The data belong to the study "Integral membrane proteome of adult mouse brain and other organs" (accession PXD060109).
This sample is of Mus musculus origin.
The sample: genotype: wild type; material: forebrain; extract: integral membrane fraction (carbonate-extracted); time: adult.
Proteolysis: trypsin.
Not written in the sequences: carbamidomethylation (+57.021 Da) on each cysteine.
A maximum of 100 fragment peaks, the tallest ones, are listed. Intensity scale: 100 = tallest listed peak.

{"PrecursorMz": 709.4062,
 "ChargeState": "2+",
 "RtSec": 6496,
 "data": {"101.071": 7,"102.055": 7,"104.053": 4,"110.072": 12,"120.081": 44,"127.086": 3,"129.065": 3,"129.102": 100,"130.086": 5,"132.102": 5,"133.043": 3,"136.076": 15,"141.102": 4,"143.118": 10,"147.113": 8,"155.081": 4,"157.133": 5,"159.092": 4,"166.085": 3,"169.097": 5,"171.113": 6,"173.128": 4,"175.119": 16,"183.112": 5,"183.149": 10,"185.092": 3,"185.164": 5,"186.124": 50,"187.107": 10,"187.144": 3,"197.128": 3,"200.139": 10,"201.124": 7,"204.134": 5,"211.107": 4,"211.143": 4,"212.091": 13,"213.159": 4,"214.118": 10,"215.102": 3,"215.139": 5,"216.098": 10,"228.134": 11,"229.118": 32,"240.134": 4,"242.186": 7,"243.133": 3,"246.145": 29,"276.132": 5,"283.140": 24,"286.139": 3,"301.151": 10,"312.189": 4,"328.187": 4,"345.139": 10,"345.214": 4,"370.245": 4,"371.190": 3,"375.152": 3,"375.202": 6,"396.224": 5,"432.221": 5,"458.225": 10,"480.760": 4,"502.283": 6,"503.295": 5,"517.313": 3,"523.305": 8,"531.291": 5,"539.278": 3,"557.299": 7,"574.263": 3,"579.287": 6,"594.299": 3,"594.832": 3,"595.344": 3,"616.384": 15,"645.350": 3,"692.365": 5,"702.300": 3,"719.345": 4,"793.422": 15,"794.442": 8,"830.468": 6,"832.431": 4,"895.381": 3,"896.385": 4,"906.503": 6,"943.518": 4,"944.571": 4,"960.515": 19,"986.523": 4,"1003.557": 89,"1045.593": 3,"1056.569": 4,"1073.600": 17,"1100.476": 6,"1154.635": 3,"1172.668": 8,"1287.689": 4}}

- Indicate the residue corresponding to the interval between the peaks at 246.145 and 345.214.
  The difference is 99.069, which corresponds to valine (V), residue mass 99.068.

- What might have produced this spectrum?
  LKQFVSQELVNL
Reliability: confident, 99%

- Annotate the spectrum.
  [(101.071, "immonium Q"), (102.055, "immonium E"), (120.081, "immonium F"), (132.102, "y1"), (228.134, "y2-H2O"), (229.118, "y2-NH3"), (242.186, "b2"), (246.145, "y2"), (328.187, "y3-NH3"), (345.139, "SQE internal"), (345.214, "y3"), (370.245, "b3"), (371.190, "QEL internal"), (375.202, "QFV internal"), (458.225, "SQEL internal"), (480.760, "b8++"), (503.295, "KQFV internal"), (517.313, "b4"), (616.384, "b5"), (960.515, "b8"), (1056.569, "b9-NH3"), (1073.600, "b9"), (1172.668, "b10"), (1287.689, "y11-NH3")]